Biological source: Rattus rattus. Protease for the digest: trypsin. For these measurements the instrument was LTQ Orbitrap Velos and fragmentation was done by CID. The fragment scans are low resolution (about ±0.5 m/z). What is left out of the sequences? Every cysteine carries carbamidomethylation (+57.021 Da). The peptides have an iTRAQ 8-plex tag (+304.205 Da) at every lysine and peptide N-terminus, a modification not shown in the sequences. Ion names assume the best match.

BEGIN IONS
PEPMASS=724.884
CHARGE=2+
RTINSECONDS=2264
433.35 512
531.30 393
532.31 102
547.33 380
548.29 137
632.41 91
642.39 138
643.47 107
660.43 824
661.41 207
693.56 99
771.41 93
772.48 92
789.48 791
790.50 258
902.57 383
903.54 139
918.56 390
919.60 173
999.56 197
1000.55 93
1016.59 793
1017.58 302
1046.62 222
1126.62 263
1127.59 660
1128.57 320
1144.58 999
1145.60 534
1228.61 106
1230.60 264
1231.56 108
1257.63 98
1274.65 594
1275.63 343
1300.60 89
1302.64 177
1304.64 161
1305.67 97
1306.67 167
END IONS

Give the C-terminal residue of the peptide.
R (arginine).

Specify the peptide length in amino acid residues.
It has 9 residues.

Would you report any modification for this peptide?
None to report.

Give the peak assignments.
531.30 [y_4], 789.48 [y_6], 902.57 [y_7], 1016.59 [y_8], 433.35 [b_1], 547.33 [b_2], 918.56 [b_5], 1046.62 [b_6], 1274.65 [b_8], 999.56 [y_8-NH3], 1257.63 [b_8-NH3], 632.41 [a_3], 642.39 [b_3-H2O or y_5-H2O], 660.43 [y_5 or b_3], 771.41 [y_6-H2O or b_4-H2O], 532.31 [y_4 isotope], 548.29 [b_2 isotope], 790.50 [y_6 isotope], 903.54 [y_7 isotope], 919.60 [b_5 isotope], 1000.55 [y_8-NH3 isotope], 1017.58 [y_8 isotope], 1275.63 [b_8 isotope]

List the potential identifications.
* QNLEEQLDR, very high, 99%

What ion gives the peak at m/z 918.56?
The peak at m/z 918.56 is assigned to b_5, which represents the first 5 residues (QNLEE), charge 1+.

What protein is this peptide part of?
Protein LZIC (Lzic, Q5PQN7, Rattus norvegicus), residues 14 to 22.

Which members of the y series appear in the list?
y4, y6, y7 and y8.

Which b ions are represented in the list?
b1, b2, b5, b6 and b8.